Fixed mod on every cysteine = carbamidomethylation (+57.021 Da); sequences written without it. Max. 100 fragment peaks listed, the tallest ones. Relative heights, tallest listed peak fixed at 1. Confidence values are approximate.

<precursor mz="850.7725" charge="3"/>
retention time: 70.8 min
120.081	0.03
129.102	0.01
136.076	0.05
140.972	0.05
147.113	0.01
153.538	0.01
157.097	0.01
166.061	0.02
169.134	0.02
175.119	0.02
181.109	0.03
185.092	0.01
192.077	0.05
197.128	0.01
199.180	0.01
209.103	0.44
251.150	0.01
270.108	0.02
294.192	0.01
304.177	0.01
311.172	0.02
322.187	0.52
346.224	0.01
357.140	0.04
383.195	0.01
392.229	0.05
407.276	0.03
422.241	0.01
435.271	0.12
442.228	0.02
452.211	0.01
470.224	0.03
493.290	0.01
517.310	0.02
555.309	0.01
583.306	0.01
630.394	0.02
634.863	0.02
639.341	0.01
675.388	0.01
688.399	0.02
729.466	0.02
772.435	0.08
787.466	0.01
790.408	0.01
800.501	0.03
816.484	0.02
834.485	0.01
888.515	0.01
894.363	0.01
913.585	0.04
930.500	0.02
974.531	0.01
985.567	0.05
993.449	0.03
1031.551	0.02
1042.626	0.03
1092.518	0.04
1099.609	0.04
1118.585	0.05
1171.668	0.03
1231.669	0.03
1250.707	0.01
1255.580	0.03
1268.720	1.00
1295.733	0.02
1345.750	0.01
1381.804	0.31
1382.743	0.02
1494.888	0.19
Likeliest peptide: FLM(ox)EHGYVVYPVNPTVTEILGR (prob. 0.90)
Mods: oxidation on M3; Calculated mass: 2549.2988 Da; Error: -1.2 ppm
Peak labels:
175.12: y1
688.40: y6
787.47: y7
888.52: y8
985.57: y9
493.29: y9++
1099.61: y10
1295.73: y12
993.45: b8
1092.52: b9
1255.58: b10
930.50: y17-NH3++
120.08: F immonium
136.08: Y immonium

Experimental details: Recorded for this sample: organism: Metallosphaera javensis; material: whole cells; treatment: none (host monoculture). The protein sample was treated with trypsin for digestion. Spectra from Orbitrap Exploris 480, fragmentation method HCD.